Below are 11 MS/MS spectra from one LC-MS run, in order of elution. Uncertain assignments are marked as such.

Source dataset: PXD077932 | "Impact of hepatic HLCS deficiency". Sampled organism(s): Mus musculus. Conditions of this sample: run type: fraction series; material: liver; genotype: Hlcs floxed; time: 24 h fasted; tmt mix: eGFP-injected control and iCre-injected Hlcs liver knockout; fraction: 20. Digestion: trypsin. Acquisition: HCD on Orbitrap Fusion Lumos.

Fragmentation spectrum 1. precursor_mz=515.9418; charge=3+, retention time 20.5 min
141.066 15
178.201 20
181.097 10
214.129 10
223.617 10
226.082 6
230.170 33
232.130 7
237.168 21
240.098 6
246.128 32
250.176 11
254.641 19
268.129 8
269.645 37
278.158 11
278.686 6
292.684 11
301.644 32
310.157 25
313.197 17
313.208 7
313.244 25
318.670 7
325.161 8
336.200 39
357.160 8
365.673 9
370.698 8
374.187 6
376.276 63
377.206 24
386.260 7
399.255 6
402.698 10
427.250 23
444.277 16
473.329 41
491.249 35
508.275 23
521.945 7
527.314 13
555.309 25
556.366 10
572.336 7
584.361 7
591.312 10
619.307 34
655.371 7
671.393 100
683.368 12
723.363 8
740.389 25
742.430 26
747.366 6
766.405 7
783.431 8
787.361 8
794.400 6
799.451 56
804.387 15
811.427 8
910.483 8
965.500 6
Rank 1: (tmt)-M(ox)NQQGADT(-h2o)PK(tmt)
How sure: 85%
Formula: C59[13C]8H110N16[15N]2O21S
Calculated mass: 1544.8023 Da
Intensity explained: 56%
Backbone bonds with an ion: 9 of 9
Ions assigned: y_4 (671.393), y_1 (376.276), y_6 (799.451), y_2 (473.329), y_4++ (336.200), b_2 (491.249), b_3 (619.307), intact tag (230.170), y_5 (742.430), b_3-CH4SO (555.309), b_5-CH4SO (740.389), b_1 (377.206), b_2-CH4SO (427.250), y_2++ (237.168), b_5 (804.387), b_4-CH4SO (683.368), int T(-h2o)P (181.097), y_3 (556.366), a_3 (591.312), b_6-CH4SO (811.427), b_5-NH3 (787.361), y_7-NH3 (910.483), y_3++ (278.686), b_4 (747.366)

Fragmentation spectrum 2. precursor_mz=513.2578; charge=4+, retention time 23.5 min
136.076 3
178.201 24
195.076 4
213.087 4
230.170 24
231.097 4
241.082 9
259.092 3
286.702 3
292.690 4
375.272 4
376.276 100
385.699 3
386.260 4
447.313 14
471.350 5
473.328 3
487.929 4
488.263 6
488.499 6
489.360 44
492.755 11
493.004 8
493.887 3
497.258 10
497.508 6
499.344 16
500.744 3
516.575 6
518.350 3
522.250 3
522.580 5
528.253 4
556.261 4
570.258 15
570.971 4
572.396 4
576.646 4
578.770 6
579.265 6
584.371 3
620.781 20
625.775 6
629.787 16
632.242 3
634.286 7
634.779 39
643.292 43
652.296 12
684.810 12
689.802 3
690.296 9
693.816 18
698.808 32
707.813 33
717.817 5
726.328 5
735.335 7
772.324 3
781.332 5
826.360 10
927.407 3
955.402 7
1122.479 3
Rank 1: EEEEQRRAEEQM(ox)LK(tmt)
How sure: 70%
Ions assigned: y_1 (376.276), y_2 (489.360), b_10-H2O++ (634.779), b_11++ (707.813), b_11-H2O++ (698.808), intact tag (230.170), b_9-H2O++ (570.258), parent-CH4SO++++ (497.258), b_2-H2O (241.082), parent-CH4SO++++ isotope (497.508), b_9++ (579.265), b_12++ (781.332), y_2-H2O (471.350), a_2 (231.097), y_3-CH4SO (572.396), b_12-H2O++ (772.324), b_2 (259.092)

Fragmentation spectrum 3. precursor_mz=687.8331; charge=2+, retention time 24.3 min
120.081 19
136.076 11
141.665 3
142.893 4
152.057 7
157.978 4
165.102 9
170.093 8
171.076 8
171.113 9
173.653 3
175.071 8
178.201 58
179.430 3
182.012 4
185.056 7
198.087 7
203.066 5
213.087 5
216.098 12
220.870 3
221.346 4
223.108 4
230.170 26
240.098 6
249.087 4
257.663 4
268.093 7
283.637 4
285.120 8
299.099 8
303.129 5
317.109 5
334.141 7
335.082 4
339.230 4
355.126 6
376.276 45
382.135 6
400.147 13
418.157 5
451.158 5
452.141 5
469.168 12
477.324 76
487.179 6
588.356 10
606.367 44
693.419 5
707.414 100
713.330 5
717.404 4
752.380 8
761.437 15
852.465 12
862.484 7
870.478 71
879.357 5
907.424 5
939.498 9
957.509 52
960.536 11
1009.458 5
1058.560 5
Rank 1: DSNTSYTETK(tmt)
How sure: 99%
Formula: C54[13C]4H92N13[15N]O24
Calculated mass: 1373.6513 Da
Intensity explained: 65%
Backbone bonds with an ion: 8 of 9
Ions assigned: y_4 (707.414), y_2 (477.324), y_5 (870.478), y_6 (957.509), y_1 (376.276), y_3 (606.367), intact tag (230.170), b_4-H2O (400.147), int NT (216.098), y_5-H2O (852.465), immonium Y (136.076), y_3-H2O (588.356), y_6-H2O (939.498), int SNT-H2O (285.120), a_2 (175.071), b_3-H2O (299.099), b_2-H2O (185.056), int NT-H2O (198.087), b_5-H2O (487.179), int SNT (303.129), y_7 (1058.560), b_4 (418.157), b_2 (203.066), b_3 (317.109)

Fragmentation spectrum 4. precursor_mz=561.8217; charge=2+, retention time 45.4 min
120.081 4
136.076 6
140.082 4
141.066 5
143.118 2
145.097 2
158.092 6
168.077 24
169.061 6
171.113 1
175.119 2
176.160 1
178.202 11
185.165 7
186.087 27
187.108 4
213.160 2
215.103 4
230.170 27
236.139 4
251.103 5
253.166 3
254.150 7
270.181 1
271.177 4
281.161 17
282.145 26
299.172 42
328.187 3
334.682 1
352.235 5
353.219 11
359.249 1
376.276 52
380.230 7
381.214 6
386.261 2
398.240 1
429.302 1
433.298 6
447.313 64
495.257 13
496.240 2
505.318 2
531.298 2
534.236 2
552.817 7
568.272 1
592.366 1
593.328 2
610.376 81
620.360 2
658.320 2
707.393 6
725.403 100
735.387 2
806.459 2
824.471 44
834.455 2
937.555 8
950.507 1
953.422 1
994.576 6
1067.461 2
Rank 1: QGLVDYAK(tmt)
How sure: 99%
Formula: C48[13C]4H84N11[15N]O15
Calculated mass: 1121.6284 Da
Intensity explained: 87%
Backbone bonds with an ion: 7 of 7
Ions assigned: y_4 (725.403), y_3 (610.376), y_2 (447.313), y_1 (376.276), y_5 (824.471), b_3 (299.172), b_2 (186.087), intact tag (230.170), b_3-NH3 (282.145), b_2-H2O (168.077), b_3-H2O (281.161), b_5-H2O (495.257), y_6 (937.555), b_4-H2O (380.230), int LV-CO (185.165), parent-H2O++ (552.817), b_2-NH3 (169.061), b_4-NH3 (381.214), y_4-H2O (707.393), y_7 (994.576), a_2 (158.092), immonium Y (136.076), int VD-CO (187.108), int VD (215.103), a_3 (271.177), int LVD (328.187), b_5-NH3 (496.240), int GL-CO (143.118), y_5-H2O (806.459), int LV (213.160), b_6-H2O (658.320), int GL (171.113), int GLV (270.181), y_2-H2O (429.302), b_4 (398.240), y_1-NH3 (359.249), y_3-H2O (592.366)

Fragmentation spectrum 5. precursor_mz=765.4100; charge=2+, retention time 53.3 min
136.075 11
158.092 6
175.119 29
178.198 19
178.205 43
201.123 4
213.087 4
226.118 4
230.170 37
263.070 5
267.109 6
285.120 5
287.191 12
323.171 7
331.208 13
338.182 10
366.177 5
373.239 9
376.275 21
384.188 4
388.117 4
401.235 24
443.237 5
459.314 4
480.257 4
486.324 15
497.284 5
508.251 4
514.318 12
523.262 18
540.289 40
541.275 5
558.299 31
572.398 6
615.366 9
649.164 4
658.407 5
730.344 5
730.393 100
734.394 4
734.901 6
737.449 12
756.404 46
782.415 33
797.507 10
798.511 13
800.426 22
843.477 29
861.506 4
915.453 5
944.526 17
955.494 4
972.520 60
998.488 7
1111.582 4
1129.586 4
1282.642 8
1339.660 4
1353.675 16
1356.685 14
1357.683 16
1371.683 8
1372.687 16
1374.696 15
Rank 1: (tmt)-GNLTDLEP(ox)NGVR
How sure: 70%
Ions assigned: b_5 (730.393), b_7 (972.520), parent-H2O++ (756.404), intact tag (230.170), y_7-H2O (782.415), y_5 (558.299), y_1 (175.119), b_6 (843.477), b_2 (401.235), y_7 (800.426), a_7 (944.526), a_3 (486.324), y_3 (331.208), b_1 (287.191), b_3 (514.318), b_4 (615.366), a_2 (373.239), y_9-H2O (998.488), y_1-NH3 (158.092), int P(ox)NG (285.120), y_5-NH3 (541.275), y_8 (915.453), int P(ox)NGV (384.188), b_7-NH3 (955.494), y_10 (1129.586), y_10-H2O (1111.582)

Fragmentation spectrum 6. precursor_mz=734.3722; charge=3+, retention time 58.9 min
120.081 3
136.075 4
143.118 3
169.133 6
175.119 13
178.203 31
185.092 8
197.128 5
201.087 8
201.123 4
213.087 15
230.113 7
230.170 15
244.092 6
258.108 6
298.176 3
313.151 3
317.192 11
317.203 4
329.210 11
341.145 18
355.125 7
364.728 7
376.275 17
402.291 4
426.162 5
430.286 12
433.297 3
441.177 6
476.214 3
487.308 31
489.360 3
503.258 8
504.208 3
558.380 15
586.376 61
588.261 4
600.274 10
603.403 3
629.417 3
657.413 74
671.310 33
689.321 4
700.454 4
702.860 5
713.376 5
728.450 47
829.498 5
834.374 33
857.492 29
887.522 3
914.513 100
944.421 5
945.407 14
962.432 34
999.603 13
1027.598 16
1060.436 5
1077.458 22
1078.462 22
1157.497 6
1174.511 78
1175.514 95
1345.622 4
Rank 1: (tmt)-SLGVAAEGLPDQYAD(-h2o)GEAAR
How sure: 85%
Formula: C92[13C]4H150N25[15N]O33
Calculated mass: 2200.0963 Da
Intensity explained: 85%
Backbone bonds with an ion: 17 of 19
Ions assigned: b_8 (914.513), y_11 isotope (1175.514), y_11 (1174.511), b_5 (657.413), b_4 (586.376), b_6 (728.450), y_9 (962.432), y_7 (671.310), y_8 (834.374), b_3 (487.308), b_7 (857.492), y_10 isotope (1078.462), y_10 (1077.458), int PDQ (341.145), b_9 (1027.598), int PD (213.087), a_4 (558.380), intact tag (230.170), y_9-NH3 (945.407), y_1 (175.119), a_9 (999.603), b_2 (430.286), y_3 (317.192), y_6 (600.274), int PD-CO (185.092), y_5 (503.258), int AE (201.087), int AD(-h2o)GE (355.125), int DQ (244.092), int AEG (258.108), y_9-H2O (944.421), y_10-NH3 (1060.436), a_7 (829.498), b_1 (317.203), immonium Y (136.075), a_6 (700.454), a_2 (402.291), a_5 (629.417), int PDQY (504.208)

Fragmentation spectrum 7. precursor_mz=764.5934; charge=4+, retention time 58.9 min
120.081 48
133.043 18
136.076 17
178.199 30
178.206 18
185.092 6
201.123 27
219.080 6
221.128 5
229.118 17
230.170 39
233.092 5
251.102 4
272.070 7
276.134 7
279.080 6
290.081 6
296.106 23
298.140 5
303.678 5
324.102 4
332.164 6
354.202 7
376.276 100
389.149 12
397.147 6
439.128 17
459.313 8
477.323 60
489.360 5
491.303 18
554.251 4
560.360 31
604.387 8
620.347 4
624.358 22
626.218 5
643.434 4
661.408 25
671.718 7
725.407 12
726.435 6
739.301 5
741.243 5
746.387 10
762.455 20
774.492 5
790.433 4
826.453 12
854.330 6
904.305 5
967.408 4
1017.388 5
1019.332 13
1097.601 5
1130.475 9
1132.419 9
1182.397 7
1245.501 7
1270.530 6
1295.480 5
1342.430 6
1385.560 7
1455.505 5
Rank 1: VEC(cam)YDYDNDGSHDLIGTFQTTM(ox)TK(tmt)
How sure: 90%
Formula: C127[13C]4H196N31[15N]O48S2
Calculated mass: 3054.3426 Da
Intensity explained: 67%
Backbone bonds with an ion: 8 of 23
Ions assigned: y_1 (376.276), y_2 (477.323), immonium F (120.081), intact tag (230.170), y_3-CH4SO (560.360), a_2 (201.123), y_4-CH4SO (661.408), int C(cam)Y-CO (296.106), y_3 (624.358), y_5-CH4SO (762.455), immonium C(cam) (133.043), immonium Y (136.076), int C(cam)YD (439.128), b_2 (229.118), b_3 (389.149), y_4 (725.407), y_5 (826.453), y_2-H2O (459.313), int EC(cam)-H2O (272.070), int FQ (276.134), y_4-H2O++ (354.202), int DGSH (397.147), int EC(cam) (290.081), y_3-H2O++ (303.678), b_12 (1455.505), int C(cam)Y (324.102)

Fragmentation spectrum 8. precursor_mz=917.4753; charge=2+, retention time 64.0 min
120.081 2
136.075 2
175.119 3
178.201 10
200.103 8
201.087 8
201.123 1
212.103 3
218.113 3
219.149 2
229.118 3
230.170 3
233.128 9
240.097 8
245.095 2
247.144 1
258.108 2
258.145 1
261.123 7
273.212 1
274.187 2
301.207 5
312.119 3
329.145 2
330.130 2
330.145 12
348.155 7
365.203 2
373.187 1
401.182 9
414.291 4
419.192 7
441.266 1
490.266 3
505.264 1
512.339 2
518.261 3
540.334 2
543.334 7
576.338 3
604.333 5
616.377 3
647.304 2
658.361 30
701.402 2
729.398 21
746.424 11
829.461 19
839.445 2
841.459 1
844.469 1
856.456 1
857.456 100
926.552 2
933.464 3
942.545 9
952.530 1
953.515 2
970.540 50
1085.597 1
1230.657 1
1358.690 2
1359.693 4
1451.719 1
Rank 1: (tmt)-ALEDAQIPYSAVEQA
How sure: 99%
Formula: C78[13C]4H129N18[15N]O28
Calculated mass: 1832.9359 Da
Intensity explained: 80%
Backbone bonds with an ion: 9 of 14
Ions assigned: b_6 (857.456), b_7 (970.540), b_4 (658.361), b_5 (729.398), a_6 (829.461), int PYS-H2O (330.145), int PY-CO (233.128), a_7 (942.545), y_2-NH3 (201.087), y_2-H2O (200.103), int EQ-H2O (240.097), int PYS (348.155), int PY (261.123), int PYSA (419.192), b_3 (543.334), b_1 (301.207), b_2 (414.291), y_2 (218.113), intact tag (230.170), int VE (229.118), int PYSAV (518.261), int EQ (258.108), immonium Y (136.075), y_3-H2O (329.145), b_6-H2O (839.445), a_5 (701.402), y_3-NH3 (330.130), int PYSAVE (647.304), b_7-NH3 (953.515), b_9 (1230.657), a_1 (273.212), int VE-CO (201.123), int SAV (258.145), b_7-H2O (952.530)

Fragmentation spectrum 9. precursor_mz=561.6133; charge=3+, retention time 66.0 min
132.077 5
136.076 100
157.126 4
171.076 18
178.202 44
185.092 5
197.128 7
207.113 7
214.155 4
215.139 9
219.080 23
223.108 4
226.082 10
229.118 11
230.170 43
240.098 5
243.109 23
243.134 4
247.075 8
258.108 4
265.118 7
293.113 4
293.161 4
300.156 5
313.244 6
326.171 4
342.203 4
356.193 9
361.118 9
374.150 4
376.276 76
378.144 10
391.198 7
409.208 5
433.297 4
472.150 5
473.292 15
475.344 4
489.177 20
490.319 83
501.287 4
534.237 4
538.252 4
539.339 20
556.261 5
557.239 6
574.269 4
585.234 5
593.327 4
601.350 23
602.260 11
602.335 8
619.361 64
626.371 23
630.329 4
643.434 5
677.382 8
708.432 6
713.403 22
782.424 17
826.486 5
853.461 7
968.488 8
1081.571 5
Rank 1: DMNQILDAYENK(tmt)
How sure: 99%
Formula: C69[13C]4H116N17[15N]O25S
Calculated mass: 1681.8184 Da
Intensity explained: 67%
Backbone bonds with an ion: 10 of 11
Ions assigned: immonium Y (136.076), y_2 (490.319), y_1 (376.276), y_3 (619.361), intact tag (230.170), int NQ (243.109), a_2 (219.080), y_3-H2O (601.350), b_4 (489.177), y_4 (782.424), y_2-NH3 (473.292), int LD (229.118), b_5 (602.260), b_3 (361.118), int NQI (356.193), y_3-NH3 (602.335), y_6 (968.488), b_2 (247.075), int YE-CO (265.118), y_5 (853.461), b_4-NH3 (472.150), y_7 (1081.571), int LDA (300.156), b_5-NH3 (585.234), int YE (293.113), a_5 (574.269), int ILD (342.203), int MNQ (374.150)

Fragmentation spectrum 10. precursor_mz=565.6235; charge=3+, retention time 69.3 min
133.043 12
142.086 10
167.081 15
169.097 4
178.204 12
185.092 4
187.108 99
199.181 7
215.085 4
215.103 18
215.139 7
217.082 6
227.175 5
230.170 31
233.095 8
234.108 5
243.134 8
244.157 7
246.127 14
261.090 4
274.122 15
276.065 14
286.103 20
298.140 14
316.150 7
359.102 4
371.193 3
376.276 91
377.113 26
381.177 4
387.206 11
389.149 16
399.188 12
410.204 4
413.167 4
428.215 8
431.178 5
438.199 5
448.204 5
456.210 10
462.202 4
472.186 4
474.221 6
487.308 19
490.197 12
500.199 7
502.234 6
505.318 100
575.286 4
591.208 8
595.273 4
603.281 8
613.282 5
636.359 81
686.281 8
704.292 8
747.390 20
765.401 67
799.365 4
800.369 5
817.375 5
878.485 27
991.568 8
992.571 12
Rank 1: DVTDC(cam)LLIEMEK(tmt)
How sure: 99%
Formula: C69[13C]4H124N15[15N]O25S2
Calculated mass: 1693.8469 Da
Intensity explained: 81%
Backbone bonds with an ion: 10 of 11
Ions assigned: y_2 (505.318), a_2 (187.108), y_1 (376.276), y_3 (636.359), y_4 (765.401), intact tag (230.170), y_5 (878.485), int TDC(cam) (377.113), y_4-H2O (747.390), y_2-H2O (487.308), b_2 (215.103), int DC(cam)L (389.149), int C(cam)L (274.122), b_3-H2O (298.140), int C(cam)L-CO (246.127), int DC(cam) (276.065), int TDC(cam)L (490.197), immonium C(cam) (133.043), int C(cam)LL (387.206), b_6 (704.292), int IE (243.134), y_6 (991.568), b_5 (591.208), b_6-H2O (686.281), int EM-CO (233.095), y_2-H2O++ (244.157), int LL-CO (199.181), int IE-CO (215.139), b_3 (316.150), int DC(cam)LL (502.234), int TD (217.082), b_7 (817.375), b_4 (431.178), int LL (227.175), b_4-H2O (413.167), int TDC(cam)-H2O (359.102), int EM (261.090), b_7-H2O (799.365)

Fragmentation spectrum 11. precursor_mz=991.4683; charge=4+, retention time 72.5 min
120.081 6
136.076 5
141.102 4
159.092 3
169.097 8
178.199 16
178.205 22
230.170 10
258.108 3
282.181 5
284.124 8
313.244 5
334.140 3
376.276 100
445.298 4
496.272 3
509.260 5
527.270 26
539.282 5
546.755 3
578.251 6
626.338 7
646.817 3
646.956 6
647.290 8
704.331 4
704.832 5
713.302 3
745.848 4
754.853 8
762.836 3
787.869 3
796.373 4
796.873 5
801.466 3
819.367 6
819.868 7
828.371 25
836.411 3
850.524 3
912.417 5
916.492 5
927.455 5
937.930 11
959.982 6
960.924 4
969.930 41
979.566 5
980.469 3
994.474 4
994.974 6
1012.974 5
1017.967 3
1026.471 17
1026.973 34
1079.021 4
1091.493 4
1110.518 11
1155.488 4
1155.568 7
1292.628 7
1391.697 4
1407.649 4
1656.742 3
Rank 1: (tmt)-AHC(cam)LSEVEHDTM(ox)PADLPAIAADFVEDQEVC(triox)K(tmt)
How sure: 40%
Ions assigned: y_1 (376.276), b_15++ (969.930), b_16++ isotope (1026.973), y_2 (527.270), b_12++ (828.371), b_16++ (1026.471), b_18++ (1110.518), intact tag (230.170), b_15+++ isotope (647.290), int PA (169.097), b_11++ (754.853), int PAD (284.124), b_9 (1292.628), b_8 (1155.568), b_12-H2O++ isotope (819.868), y_3 (626.338), b_15+++ (646.956), immonium F (120.081), b_12-H2O++ (819.367), b_10++ isotope (704.832), y_2-H2O (509.260), int PAIAAD (539.282), b_14++ (912.417), b_6 (927.455), int LPA (282.181), b_10++ (704.331), b_15-H2O++ (960.924), int PA-CO (141.102), b_11-H2O++ (745.848), b_10 (1407.649), b_9++ (646.817), int QE (258.108), int ADF (334.140)